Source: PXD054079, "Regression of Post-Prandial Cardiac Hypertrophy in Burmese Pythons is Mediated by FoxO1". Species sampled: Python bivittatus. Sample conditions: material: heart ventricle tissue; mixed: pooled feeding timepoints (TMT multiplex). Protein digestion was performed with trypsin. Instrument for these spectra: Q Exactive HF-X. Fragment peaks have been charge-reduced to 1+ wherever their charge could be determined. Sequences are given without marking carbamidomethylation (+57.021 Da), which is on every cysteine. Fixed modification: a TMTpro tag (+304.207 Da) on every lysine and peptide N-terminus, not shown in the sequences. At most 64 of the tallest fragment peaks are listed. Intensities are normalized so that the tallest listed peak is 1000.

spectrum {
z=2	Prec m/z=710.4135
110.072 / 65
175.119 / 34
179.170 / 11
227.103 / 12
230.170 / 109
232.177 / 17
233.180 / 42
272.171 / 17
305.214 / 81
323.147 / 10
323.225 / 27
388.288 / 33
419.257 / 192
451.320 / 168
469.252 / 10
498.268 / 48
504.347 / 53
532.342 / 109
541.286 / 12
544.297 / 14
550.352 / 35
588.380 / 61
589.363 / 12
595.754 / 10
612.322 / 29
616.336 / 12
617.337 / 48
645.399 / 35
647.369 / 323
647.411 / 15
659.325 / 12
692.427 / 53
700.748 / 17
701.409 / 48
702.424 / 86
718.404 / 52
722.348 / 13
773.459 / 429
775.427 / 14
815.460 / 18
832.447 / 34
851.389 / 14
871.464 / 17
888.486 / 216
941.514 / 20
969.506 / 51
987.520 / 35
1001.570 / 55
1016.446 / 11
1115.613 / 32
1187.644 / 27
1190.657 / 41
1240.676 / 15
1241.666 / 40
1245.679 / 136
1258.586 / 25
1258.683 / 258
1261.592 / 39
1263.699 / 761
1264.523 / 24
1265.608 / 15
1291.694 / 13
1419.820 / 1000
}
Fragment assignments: 451.320 = y1 | 588.380 = y2 | 645.399 = y3 | 702.424 = y4 | 773.459 = y5 | 888.486 = y6 | 1001.570 = y7 | 419.257 = b1 | 532.342 = b2 | 647.369 = b3 | 718.404 = b4 | 775.427 = b5 | 832.447 = b6 | 969.506 = b7 | 871.464 = y6-NH3 | 504.347 = a2 | 941.514 = a7 | 701.409 = precursor-H2O++ | 1419.820 = precursor | 323.147 = internal-AGGH | 110.072 = Imm-H | 305.214 = tag ion
Putative IDs:
  NIN(+0.98)AGGHK (high)
PTMs: deamidation on N3
Calculated mass: 1418.8127 Da
Mass error: -0.2 ppm
Intensity explained: 59%
Bonds covered: 7 of 7
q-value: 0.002
Neutral mass: 1418.812 Da
Order not shown by the fragments: none